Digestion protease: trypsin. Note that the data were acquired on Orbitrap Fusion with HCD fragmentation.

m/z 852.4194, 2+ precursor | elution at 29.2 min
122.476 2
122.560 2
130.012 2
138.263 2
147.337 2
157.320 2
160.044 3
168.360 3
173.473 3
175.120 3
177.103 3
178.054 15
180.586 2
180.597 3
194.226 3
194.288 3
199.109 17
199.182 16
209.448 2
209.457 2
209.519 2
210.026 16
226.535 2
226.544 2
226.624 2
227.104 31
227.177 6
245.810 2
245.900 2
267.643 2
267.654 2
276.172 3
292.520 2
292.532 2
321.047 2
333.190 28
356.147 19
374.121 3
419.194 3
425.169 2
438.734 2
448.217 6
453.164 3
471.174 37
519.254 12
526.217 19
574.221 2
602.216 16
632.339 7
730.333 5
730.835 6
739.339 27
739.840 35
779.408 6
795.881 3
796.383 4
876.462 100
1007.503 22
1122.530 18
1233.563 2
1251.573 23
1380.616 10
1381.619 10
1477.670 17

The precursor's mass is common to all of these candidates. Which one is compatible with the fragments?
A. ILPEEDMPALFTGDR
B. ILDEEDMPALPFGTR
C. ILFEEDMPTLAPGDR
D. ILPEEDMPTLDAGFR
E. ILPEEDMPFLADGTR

Answer: E
The b and y ion matches total 13 for A, 6 for B, 6 for C, 12 for D and 16 for E.

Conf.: very high
Fragment ions:
ion	m/z
y8	876.462
internal PEED	471.174
y13²⁺ iso1	739.840
internal PE	227.104
y3	333.190
y13²⁺	739.339
y11	1251.573
y9	1007.503
internal PEE	356.147
y10	1122.530
y13	1477.670
internal PE-CO	199.109
a2	199.182
internal PEEDM	602.216
y5	519.254
y12 iso1	1381.619
y12	1380.616
y6	632.339
y7	779.408
y4	448.217
b2	227.177
y13-H2O²⁺ iso1	730.835
y13-H2O²⁺	730.333
y14²⁺ iso1	796.383
y1	175.120
internal EED	374.121
y14²⁺	795.881
y8²⁺	438.734
y11-H2O	1233.563